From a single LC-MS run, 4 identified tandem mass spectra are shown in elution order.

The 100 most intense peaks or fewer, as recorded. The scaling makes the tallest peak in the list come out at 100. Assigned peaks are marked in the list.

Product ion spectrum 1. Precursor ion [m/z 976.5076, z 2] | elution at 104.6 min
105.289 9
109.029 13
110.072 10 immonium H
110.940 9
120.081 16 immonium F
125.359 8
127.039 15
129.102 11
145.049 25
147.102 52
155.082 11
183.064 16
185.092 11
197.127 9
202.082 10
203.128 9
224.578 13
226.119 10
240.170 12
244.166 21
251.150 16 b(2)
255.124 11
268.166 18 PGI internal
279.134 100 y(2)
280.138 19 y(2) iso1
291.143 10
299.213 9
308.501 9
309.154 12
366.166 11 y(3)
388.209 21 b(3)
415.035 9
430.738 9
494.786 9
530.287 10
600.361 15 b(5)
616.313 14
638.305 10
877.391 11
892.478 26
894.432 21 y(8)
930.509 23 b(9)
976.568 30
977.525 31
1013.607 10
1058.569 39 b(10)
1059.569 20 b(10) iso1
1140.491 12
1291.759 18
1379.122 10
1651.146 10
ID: LHHLVSTAAQPGIFNSPY
Match confidence: 90%
Formula: C90H134N24O25
Precursor error: +2.8 ppm
Peptide ends: one end was not made by the enzyme

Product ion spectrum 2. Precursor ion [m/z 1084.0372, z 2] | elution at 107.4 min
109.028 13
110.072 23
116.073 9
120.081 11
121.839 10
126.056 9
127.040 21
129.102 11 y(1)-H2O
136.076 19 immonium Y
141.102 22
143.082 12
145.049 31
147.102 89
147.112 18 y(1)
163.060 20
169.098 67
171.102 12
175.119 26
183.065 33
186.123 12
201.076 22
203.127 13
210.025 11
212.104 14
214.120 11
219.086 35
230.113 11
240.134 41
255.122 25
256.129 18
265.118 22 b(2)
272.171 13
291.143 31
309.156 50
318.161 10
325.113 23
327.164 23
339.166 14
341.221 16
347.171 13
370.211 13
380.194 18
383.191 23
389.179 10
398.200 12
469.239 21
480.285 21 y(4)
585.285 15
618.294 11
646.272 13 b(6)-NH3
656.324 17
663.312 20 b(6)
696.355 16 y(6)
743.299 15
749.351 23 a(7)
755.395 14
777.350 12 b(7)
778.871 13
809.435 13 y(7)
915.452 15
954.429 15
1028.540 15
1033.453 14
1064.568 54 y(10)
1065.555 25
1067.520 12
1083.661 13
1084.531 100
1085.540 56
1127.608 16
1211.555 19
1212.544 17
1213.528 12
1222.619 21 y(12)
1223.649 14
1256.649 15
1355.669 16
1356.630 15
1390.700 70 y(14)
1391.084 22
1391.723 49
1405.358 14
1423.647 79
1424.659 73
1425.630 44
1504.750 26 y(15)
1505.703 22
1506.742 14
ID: YTGQNVNPASAPSAITDAVYK
Match confidence: 90%
Formula: C95H147N25O33
Precursor error: +0.2 ppm
Peptide ends: one end was not made by the enzyme

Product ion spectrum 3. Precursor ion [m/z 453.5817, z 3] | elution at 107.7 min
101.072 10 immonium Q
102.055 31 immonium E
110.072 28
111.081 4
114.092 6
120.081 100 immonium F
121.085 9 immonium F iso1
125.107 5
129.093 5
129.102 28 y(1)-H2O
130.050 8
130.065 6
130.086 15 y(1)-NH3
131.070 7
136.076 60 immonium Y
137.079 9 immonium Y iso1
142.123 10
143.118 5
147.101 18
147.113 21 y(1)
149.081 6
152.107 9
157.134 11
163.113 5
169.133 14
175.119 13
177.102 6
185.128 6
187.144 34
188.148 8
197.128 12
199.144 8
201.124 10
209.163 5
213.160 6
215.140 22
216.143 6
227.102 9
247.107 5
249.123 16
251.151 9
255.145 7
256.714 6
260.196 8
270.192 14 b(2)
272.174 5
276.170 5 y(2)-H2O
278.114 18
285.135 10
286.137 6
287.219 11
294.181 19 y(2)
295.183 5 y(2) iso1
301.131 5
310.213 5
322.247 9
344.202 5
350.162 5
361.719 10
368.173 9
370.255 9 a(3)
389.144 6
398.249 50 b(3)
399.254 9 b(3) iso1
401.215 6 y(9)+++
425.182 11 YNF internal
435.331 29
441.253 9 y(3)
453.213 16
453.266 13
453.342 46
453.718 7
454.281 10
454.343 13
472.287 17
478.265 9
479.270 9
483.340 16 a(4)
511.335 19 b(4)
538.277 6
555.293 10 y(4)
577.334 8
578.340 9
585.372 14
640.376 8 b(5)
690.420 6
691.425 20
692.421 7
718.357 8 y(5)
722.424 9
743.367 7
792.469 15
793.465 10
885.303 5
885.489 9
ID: RIQLEYNFFK picked at isotope +1
Match confidence: 99%
Formula: C65H96N16O16

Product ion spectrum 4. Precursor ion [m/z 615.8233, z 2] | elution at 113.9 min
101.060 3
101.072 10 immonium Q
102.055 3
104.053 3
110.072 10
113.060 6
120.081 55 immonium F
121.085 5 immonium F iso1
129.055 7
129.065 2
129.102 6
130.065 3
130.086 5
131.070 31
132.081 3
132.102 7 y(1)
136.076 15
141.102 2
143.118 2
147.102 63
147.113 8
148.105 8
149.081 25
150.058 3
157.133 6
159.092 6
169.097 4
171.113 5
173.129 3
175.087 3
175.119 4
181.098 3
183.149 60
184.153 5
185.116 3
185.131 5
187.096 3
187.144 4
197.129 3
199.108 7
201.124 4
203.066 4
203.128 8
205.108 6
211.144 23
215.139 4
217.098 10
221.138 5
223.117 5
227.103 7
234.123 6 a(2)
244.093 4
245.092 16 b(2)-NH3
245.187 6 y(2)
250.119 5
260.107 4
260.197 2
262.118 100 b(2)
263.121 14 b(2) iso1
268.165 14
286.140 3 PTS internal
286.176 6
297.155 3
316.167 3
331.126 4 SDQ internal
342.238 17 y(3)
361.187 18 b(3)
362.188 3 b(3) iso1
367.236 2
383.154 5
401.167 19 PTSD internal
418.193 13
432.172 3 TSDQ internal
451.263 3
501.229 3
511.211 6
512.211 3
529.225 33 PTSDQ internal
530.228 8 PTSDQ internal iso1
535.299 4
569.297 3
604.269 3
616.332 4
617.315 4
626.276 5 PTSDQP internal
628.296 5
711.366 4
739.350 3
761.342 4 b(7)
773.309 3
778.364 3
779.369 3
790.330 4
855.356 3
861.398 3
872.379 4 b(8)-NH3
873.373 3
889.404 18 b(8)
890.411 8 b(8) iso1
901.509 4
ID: FNVPTSDQPIL
Match confidence: 99%
Formula: C56H87N13O18
Precursor error: +2.3 ppm
Peptide ends: one end was not made by the enzyme

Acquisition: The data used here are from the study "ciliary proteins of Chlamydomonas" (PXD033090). Organism of origin: Chlamydomonas reinhardtii. The sample: strain: 21gr (CC-1690, mt+); genotype: wild type; material: cilia. Digested with trypsin. Measured on Q Exactive HF (HCD).